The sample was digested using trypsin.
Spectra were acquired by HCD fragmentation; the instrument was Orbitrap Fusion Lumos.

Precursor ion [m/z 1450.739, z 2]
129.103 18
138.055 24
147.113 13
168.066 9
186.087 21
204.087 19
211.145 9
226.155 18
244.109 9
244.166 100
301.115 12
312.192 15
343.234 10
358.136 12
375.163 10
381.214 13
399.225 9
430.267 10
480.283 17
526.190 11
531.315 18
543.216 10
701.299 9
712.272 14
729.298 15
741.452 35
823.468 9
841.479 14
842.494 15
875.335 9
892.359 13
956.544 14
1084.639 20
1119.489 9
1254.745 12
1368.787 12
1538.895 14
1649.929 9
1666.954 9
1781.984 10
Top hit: NADGQGWYNLDQGLNGIKNTPITSVPK
Match probability: 99%
Alternatives: none close
Modified residues: none | Intensity explained: 82% | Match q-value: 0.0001 | Precursor neutral mass: 2899.463 Da | Order not shown by the fragments: N1-A2, Q5-G6, N9-L10, G13-L14, G16-I17, P21-I22
Peak labels: 129.10 [y(1)-H2O]; 147.11 [y(1)]; 186.09 [b(2)]; 211.15 [int PI]; 226.16 [y(2)-H2O]; 244.11 [int GW]; 244.17 [y(2)]; 301.12 [b(3)]; 312.19 [int TPI]; 343.23 [y(3)]; 358.14 [b(4)]; 399.23 [int PITS]; 430.27 [y(4)]; 526.19 [b(6)-NH3]; 531.32 [y(5)]; 543.22 [b(6)]; 701.30 [a(7)]; 712.27 [b(7)-NH3]; 729.30 [b(7)]; 741.45 [y(7)]; 842.49 [y(8)]; 875.34 [b(8)-NH3]; 892.36 [b(8)]; 956.54 [y(9)]; 1084.64 [y(10)]; 1119.49 [b(10)]; 1254.75 [y(12)]; 1368.79 [y(13)]; 1538.90 [y(15)]; 1649.93 [y(16)-NH3]; 1666.95 [y(16)]; 1781.98 [y(17)]